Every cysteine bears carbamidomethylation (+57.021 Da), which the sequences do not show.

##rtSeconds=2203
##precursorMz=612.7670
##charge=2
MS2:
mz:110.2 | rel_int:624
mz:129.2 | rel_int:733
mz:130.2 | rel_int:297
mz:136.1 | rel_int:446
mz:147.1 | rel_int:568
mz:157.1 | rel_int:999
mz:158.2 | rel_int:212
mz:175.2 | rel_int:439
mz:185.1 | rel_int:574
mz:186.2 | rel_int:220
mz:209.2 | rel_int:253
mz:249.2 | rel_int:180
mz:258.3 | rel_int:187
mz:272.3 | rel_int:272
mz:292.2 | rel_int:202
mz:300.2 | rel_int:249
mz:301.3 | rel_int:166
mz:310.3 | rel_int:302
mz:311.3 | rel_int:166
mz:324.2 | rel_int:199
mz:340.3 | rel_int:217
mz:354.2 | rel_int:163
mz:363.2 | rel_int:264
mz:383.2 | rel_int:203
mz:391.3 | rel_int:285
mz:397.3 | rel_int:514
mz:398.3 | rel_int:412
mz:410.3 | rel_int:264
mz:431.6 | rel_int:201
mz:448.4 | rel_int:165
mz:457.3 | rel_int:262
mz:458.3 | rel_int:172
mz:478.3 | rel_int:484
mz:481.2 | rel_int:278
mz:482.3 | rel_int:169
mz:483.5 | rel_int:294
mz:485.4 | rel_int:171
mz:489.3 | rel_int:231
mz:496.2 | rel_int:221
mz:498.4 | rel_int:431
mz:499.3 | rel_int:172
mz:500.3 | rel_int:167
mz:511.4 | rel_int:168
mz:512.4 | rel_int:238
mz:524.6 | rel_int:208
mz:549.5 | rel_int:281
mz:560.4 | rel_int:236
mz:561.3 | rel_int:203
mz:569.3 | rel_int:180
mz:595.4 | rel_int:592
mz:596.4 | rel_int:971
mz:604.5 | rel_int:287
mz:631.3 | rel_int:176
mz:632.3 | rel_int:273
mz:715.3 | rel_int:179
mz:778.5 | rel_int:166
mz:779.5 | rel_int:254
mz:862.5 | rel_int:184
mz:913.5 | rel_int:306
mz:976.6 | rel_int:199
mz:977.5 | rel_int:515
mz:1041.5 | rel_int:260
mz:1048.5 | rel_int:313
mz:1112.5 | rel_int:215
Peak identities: 129.2 = y1-H2O, 136.1 = Y immonium, 147.1 = y1, 157.1 = a2, 185.1 = b2, 272.3 = a3, 292.2 = y2-H2O, 300.2 = b3, 310.3 = y2, 397.3 = y3, 560.4 = y4, 631.3 = y5, 778.5 = y6
Peptide call: LADM[Oxidation]M[Oxidation]AYSYK, probability 99%
Bond coverage: 8 of 9; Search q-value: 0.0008; Species: Salmonella phage

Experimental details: Sampled organism(s): Salmonella phage SPN3US. Sample conditions: material: cells; medium: M9CA medium with glucose. Digestion: trypsin. Mass spectrometer used: Orbitrap Fusion Lumos. Fragment masses are of low resolution, good to about 0.5 m/z.